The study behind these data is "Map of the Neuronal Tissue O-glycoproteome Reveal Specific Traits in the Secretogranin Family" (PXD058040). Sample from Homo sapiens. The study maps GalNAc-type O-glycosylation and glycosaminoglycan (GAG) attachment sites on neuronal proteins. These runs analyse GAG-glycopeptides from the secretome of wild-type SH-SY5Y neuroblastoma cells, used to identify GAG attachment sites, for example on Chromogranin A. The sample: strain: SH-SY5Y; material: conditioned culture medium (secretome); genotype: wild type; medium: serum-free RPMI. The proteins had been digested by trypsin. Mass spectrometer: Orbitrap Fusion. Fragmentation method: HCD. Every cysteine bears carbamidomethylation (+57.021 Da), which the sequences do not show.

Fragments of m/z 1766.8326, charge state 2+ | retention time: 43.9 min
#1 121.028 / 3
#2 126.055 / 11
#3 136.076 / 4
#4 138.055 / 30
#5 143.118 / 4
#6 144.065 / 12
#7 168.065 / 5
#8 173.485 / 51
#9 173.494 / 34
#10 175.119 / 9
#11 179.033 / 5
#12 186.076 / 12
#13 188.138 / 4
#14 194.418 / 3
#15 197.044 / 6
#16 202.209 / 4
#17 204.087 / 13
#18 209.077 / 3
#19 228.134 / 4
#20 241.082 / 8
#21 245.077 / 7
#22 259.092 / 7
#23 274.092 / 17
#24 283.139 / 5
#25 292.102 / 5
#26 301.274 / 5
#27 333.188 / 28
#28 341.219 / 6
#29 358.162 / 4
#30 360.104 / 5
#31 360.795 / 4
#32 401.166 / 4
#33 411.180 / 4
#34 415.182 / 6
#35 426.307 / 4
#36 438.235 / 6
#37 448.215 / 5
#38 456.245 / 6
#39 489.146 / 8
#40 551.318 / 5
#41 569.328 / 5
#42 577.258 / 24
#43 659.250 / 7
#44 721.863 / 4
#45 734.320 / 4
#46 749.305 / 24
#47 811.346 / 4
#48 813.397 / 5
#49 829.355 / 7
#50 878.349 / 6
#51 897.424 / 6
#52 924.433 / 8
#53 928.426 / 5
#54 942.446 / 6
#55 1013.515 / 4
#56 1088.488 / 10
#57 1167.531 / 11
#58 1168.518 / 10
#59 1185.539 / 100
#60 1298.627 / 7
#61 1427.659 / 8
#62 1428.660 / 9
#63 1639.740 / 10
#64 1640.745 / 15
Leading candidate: LGLGIDEDEVAAEEPNAAVPDEIPPLEGDEDASR, probability 90%
Theoretical neutral mass: 3531.6377 Da | Share of listed intensity explained: 56% | Cleavages seen: 15 of 33 | Protein match: Heat shock protein HSP 90-beta (HSP90AB1, P08238) | Position in protein: 686-719 | Measured neutral mass: 3531.651 Da | Order not shown by the fragments: L1-G4, I5-D6, E7-D8, V10-V19, P20-D21, P25-L26, G28-D29, A32-S33
Labelled peaks:
#1 121.028 / 3 "?"
#2 126.055 / 11 "?"
#3 136.076 / 4 "?"
#4 138.055 / 30 "?"
#5 143.118 / 4 "a2"
#6 144.065 / 12 "?"
#7 168.065 / 5 "?"
#8 173.485 / 51 "?"
#9 173.494 / 34 "?"
#10 175.119 / 9 "y1"
#11 179.033 / 5 "?"
#12 186.076 / 12 "?"
#13 188.138 / 4 "?"
#14 194.418 / 3 "?"
#15 197.044 / 6 "?"
#16 202.209 / 4 "?"
#17 204.087 / 13 "?"
#18 209.077 / 3 "?"
#19 228.134 / 4 "internal-GLG"
#20 241.082 / 8 "internal-EE-H2O"
#21 245.077 / 7 "internal-DE"
#22 259.092 / 7 "internal-EE"
#23 274.092 / 17 "?"
#24 283.139 / 5 "internal-PNA"
#25 292.102 / 5 "?"
#26 301.274 / 5 "?"
#27 333.188 / 28 "y3"
#28 341.219 / 6 "b4"
#29 358.162 / 4 "internal-IDE"
#30 360.104 / 5 "internal-DED"
#31 360.795 / 4 "?"
#32 401.166 / 4 "internal-AAEE"
#33 411.180 / 4 "?"
#34 415.182 / 6 "internal-GIDE"
#35 426.307 / 4 "?"
#36 438.235 / 6 "?"
#37 448.215 / 5 "y4"
#38 456.245 / 6 "?"
#39 489.146 / 8 "internal-DEDE"
#40 551.318 / 5 "b6-H2O"
#41 569.328 / 5 "b6"
#42 577.258 / 24 "y5"
#43 659.250 / 7 "?"
#44 721.863 / 4 "?"
#45 734.320 / 4 "?"
#46 749.305 / 24 "y7"
#47 811.346 / 4 "?"
#48 813.397 / 5 "b8"
#49 829.355 / 7 "?"
#50 878.349 / 6 "y8"
#51 897.424 / 6 "?"
#52 924.433 / 8 "b9-H2O"
#53 928.426 / 5 "?"
#54 942.446 / 6 "b9"
#55 1013.515 / 4 "?"
#56 1088.488 / 10 "y10"
#57 1167.531 / 11 "y11-H2O"
#58 1168.518 / 10 "y11-NH3"
#59 1185.539 / 100 "y11"
#60 1298.627 / 7 "y12"
#61 1427.659 / 8 "y13"
#62 1428.660 / 9 "y13 M+1"
#63 1639.740 / 10 "y15"
#64 1640.745 / 15 "y15 M+1"